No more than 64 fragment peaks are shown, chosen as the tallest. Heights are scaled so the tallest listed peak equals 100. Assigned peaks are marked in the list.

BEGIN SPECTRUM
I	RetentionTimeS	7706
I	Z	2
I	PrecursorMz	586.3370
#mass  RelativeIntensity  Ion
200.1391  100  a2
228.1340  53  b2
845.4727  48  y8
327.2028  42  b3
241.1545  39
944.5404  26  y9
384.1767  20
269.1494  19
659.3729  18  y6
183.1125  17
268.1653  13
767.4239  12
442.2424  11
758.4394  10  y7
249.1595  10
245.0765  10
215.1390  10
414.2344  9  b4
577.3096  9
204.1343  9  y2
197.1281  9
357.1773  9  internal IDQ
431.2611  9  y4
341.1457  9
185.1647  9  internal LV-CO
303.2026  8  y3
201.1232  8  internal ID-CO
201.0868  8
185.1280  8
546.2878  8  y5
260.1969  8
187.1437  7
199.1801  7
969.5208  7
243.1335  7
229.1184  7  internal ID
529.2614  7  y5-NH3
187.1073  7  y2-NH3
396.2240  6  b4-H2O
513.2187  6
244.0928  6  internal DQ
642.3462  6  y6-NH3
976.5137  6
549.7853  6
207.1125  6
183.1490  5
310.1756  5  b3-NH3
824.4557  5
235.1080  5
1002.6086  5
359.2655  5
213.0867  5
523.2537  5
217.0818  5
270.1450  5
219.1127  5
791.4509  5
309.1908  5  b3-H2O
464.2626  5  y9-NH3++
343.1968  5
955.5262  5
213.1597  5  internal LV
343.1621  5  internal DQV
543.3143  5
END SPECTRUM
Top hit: NLVSVIDQVGK
Probability correct: 0.99
PTMs: none
Theoretical neutral mass: 1170.6608 Da
Precursor error: -1.2 ppm
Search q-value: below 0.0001
Source protein: Large ribosomal subunit protein uL10 (rplJ, Q8KG17)
Protein positions: 160-170
Organism: Chlorobaculum tepidum
Measured neutral mass: 1170.659 Da
Residues whose order the peaks leave open: N1-L2, G10-K11

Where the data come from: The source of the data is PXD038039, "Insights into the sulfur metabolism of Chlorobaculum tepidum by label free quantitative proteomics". Taxon: Chlorobaculum tepidum TLS. Digestion enzyme: trypsin. The fragmentation method was HCD.